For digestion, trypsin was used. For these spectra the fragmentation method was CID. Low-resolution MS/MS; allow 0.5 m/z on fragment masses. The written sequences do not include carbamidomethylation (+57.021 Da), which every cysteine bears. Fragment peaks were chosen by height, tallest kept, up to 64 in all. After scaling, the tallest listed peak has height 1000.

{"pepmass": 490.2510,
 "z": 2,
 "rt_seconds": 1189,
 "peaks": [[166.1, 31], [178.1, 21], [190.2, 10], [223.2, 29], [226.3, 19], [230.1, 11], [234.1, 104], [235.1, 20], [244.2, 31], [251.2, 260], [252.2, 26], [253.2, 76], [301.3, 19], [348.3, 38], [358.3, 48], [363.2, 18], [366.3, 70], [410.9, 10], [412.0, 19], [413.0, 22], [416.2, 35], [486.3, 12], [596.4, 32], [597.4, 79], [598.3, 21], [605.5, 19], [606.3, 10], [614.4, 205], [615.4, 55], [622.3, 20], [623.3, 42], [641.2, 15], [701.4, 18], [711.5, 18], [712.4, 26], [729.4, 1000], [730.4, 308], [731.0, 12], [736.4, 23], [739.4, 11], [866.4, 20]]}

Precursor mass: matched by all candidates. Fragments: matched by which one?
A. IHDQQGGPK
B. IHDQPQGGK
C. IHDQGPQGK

A: IHDQQGGPK. How many b and y ions match? 11 for A, 6 for B and 6 for C.

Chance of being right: 99%
Explained peaks: a2 = 223.2; b2-NH3 = 234.1; y2 = 244.2; b2 = 251.2; y3 = 301.3; b3-H2O = 348.3; y4 = 358.3; b3 = 366.3; y6-H2O = 596.4; y6-NH3 = 597.4; y6-NH3 iso1 = 598.3; y6 = 614.4; y6 iso1 = 615.4; y7-NH3 = 712.4; y7 = 729.4; y7 iso1 = 730.4; b7 = 736.4; y8 = 866.4